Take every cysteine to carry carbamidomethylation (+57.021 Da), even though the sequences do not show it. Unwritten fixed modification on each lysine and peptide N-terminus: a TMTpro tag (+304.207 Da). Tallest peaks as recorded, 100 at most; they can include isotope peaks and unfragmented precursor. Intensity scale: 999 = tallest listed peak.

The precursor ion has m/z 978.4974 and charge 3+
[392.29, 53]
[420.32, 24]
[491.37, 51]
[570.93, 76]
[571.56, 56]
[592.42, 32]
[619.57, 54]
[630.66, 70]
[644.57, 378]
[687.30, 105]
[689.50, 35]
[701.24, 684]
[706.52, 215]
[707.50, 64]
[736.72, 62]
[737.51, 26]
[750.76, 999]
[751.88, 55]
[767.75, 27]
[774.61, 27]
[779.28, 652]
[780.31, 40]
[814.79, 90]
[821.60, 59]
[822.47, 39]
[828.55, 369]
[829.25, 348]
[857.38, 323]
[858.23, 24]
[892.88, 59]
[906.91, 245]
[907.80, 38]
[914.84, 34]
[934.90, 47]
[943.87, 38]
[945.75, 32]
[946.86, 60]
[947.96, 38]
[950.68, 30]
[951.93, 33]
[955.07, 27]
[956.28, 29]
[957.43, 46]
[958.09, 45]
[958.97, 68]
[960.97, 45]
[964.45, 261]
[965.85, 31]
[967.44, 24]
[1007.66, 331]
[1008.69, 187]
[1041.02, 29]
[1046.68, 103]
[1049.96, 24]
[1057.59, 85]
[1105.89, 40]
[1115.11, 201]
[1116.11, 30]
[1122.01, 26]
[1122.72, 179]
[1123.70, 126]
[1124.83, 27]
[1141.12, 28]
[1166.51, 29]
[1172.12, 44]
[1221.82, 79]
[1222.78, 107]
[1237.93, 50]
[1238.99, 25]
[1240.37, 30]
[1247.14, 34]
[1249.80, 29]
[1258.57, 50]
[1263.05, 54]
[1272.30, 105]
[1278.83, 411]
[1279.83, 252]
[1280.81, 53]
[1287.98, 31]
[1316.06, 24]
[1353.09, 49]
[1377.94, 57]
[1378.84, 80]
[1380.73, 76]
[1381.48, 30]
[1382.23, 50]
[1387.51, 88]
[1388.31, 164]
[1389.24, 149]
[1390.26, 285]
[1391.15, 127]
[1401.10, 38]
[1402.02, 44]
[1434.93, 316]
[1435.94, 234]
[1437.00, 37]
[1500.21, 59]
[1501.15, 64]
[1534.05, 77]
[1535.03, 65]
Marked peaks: 491.37 = y4 | 592.42 = y5 | 644.57 = b5++ | 701.24 = b6++ | 706.52 = y6 | 707.50 = y6 13C | 750.76 = b7++ | 767.75 = y15++ | 779.28 = b8++ | 821.60 = y7 | 822.47 = y7 13C | 828.55 = b9++ | 857.38 = b10++ | 906.91 = b11++ | 950.68 = y8 | 964.45 = b12++ | 1007.66 = y9 | 1008.69 = y9 13C | 1122.72 = y10 | 1123.70 = y10 13C | 1221.82 = y11 | 1278.83 = y12 | 1279.83 = y12 13C | 1287.98 = b5 | 1377.94 = y13 | 1401.10 = b6 | 1434.93 = y14 | 1435.94 = y14 13C | 1500.21 = b7 | 1501.15 = b7 13C | 1534.05 = y15 | 1535.03 = y15 13C
Putative peptide: NKCEFLVGVGVDGEDNTVGCR
Confidence in the match: 99%
Modified residues: only the fixed ones
From protein: tRNA (uracil-5-)-methyltransferase homolog A (TRMT2A, Q8IZ69)
Protein positions: 241-261
Taxon: Homo sapiens
Measured neutral mass: 2932.470 Da

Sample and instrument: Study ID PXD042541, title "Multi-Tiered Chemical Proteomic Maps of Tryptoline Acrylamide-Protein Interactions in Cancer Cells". The sample comes from Homo sapiens. Sample details: strain: Ramos; material: cells. For digestion, trypsin was used. The data were collected using CID fragmentation. MS2 resolution: low (0.5 m/z tolerance).